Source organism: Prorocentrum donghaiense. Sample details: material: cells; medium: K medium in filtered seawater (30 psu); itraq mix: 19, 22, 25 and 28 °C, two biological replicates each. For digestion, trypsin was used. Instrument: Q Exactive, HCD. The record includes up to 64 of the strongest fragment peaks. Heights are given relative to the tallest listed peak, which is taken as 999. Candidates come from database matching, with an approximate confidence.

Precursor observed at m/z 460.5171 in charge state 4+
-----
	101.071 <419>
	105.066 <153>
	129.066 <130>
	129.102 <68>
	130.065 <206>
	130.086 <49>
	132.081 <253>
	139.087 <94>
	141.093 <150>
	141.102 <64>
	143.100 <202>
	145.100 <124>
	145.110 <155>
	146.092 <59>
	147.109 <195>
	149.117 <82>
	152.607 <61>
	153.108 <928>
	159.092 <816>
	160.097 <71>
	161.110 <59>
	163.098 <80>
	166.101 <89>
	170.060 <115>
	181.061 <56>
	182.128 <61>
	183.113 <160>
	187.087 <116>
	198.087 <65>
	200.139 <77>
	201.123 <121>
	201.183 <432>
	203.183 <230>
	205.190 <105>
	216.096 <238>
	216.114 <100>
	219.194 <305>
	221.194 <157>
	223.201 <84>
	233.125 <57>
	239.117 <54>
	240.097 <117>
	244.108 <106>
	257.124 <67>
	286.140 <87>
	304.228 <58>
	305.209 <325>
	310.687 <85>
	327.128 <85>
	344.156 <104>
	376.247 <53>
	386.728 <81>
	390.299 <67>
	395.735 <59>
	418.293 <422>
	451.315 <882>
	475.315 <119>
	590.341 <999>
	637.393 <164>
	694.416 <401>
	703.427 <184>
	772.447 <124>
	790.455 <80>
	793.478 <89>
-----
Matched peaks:
451.32  y(1)+ +K(+304.21)
637.39  y(2)+ +W
694.42  y(3)+ +G
793.48  y(4)+ +V
418.29  b(1)+ +(+304.21)-L
475.32  b(2)+ +G
590.34  b(3)+ +D
703.43  b(4)+ +L
790.46  b(5)+ +S
310.69  y(2)-NH3++
772.45  b(5)-H2O+
390.30  a(1)+
286.14  GDL internal
344.16  SQQ internal
101.07  imm. Q
159.09  imm. W
305.21  intact tag
160.10  imm. W M+1
Candidates:
- (+304.21)-LGDLSQQVGWK(+304.21) (almost certain, 99%)
Calculated monoisotopic mass: 1838.0512 Da | Precursor mass error: -6.4 ppm | Backbone bonds with an ion: 9 of 10 | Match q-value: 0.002 | Precursor neutral mass: 1838.039 Da | Residues whose order the peaks leave open: none